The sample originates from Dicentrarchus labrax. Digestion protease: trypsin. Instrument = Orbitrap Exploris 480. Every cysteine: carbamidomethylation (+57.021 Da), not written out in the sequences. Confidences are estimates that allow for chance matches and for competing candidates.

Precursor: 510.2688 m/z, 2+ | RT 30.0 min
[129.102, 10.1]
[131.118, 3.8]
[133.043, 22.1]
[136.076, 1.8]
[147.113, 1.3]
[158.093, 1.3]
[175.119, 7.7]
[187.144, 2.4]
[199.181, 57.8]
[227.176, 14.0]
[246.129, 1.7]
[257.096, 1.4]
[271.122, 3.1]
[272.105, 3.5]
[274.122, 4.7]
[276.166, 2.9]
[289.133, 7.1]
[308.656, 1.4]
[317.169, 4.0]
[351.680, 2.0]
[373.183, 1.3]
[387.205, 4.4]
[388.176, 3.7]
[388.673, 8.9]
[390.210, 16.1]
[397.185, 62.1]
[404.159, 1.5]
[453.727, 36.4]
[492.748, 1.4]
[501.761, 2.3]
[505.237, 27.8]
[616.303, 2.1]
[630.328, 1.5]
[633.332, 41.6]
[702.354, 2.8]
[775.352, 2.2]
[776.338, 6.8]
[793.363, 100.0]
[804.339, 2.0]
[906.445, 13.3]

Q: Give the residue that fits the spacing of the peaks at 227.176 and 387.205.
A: Subtraction gives 160.029, which matches the residue mass of cysteine (C) with carbamidomethylation (160.031).

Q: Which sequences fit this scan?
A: LLCKDNTR
Assignment confidence: secure, 99%
Other contenders: none close

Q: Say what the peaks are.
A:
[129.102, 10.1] n/a
[131.118, 3.8] n/a
[133.043, 22.1] immonium C(cam)
[136.076, 1.8] n/a
[147.113, 1.3] n/a
[158.093, 1.3] y(1)-NH3
[175.119, 7.7] y(1)
[187.144, 2.4] n/a
[199.181, 57.8] a(2)
[227.176, 14.0] b(2)
[246.129, 1.7] internal-LC-CO
[257.096, 1.4] n/a
[271.122, 3.1] n/a
[272.105, 3.5] n/a
[274.122, 4.7] internal-LC
[276.166, 2.9] y(2)
[289.133, 7.1] internal-CK
[308.656, 1.4] y(5)-NH3^2
[317.169, 4.0] y(5)^2
[351.680, 2.0] n/a
[373.183, 1.3] y(3)-NH3
[387.205, 4.4] b(3)
[388.176, 3.7] y(6)-H2O^2
[388.673, 8.9] y(6)-NH3^2
[390.210, 16.1] y(3)
[397.185, 62.1] y(6)^2
[404.159, 1.5] internal-CKD
[453.727, 36.4] y(7)^2
[492.748, 1.4] n/a
[501.761, 2.3] prec-NH3^2
[505.237, 27.8] y(4)
[616.303, 2.1] y(5)-NH3
[630.328, 1.5] b(5)
[633.332, 41.6] y(5)
[702.354, 2.8] n/a
[775.352, 2.2] y(6)-H2O
[776.338, 6.8] y(6)-NH3
[793.363, 100.0] y(6)
[804.339, 2.0] n/a
[906.445, 13.3] y(7)

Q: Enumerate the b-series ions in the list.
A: b2, b3 and b5.